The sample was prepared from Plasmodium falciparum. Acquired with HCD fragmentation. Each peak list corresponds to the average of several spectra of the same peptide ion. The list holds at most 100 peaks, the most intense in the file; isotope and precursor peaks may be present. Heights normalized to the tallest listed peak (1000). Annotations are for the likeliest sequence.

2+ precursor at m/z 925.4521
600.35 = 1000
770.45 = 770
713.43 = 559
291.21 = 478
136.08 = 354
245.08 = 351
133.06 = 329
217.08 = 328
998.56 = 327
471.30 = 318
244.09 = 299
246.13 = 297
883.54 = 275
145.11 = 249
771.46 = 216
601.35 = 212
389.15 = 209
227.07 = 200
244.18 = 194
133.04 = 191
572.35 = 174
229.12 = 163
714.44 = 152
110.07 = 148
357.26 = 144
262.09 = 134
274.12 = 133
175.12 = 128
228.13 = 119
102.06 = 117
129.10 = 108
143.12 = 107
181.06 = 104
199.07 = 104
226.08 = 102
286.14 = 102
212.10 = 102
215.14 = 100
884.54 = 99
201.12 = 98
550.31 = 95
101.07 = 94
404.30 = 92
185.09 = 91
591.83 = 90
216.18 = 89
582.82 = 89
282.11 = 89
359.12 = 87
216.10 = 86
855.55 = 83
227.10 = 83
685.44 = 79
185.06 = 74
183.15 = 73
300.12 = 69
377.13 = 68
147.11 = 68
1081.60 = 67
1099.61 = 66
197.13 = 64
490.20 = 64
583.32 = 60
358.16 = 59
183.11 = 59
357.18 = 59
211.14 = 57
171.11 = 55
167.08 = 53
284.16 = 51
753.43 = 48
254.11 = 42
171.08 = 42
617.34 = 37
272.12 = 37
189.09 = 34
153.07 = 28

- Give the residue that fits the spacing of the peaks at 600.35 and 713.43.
  The residue mass of leucine or isoleucine (L/I) is 113.08, which matches the gap of 113.08.

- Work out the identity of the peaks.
  b4 at 600.35, b6 at 770.45, b5 at 713.43, y2-NH3 at 245.08, y1 at 133.06, int DT at 217.08, b8 at 998.56, b3 at 471.30, y2-H2O at 244.09, int C(cam)I-CO at 246.13, b7 at 883.54, intact tag at 145.11, b6 13C at 771.46, b4 13C at 601.35, int C(cam)ID at 389.15, b1 at 244.18, immonium C(cam) at 133.04, a4 at 572.35, int LD at 229.12, b5 13C at 714.44, b2 at 357.26, int TC(cam) at 262.09, int C(cam)I at 274.12, int LN at 228.13, immonium E at 102.06, int LG-CO at 143.12, int DT-H2O at 199.07, int GLD at 286.14, b7 13C at 884.54, int LD-CO at 201.12, a1 at 216.18, y3-H2O at 359.12, a7 at 855.55, a5 at 685.44, y3 at 377.13, b9-H2O at 1081.60, b9 at 1099.61, int TC(cam)ID at 490.20, int IDE at 358.16, int LNE at 357.18, int LG at 171.11, b6-NH3 at 753.43, int DT-CO at 189.09

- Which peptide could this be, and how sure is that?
  (itraq4)-VLNELGLDTTC(cam)IDEN - 99%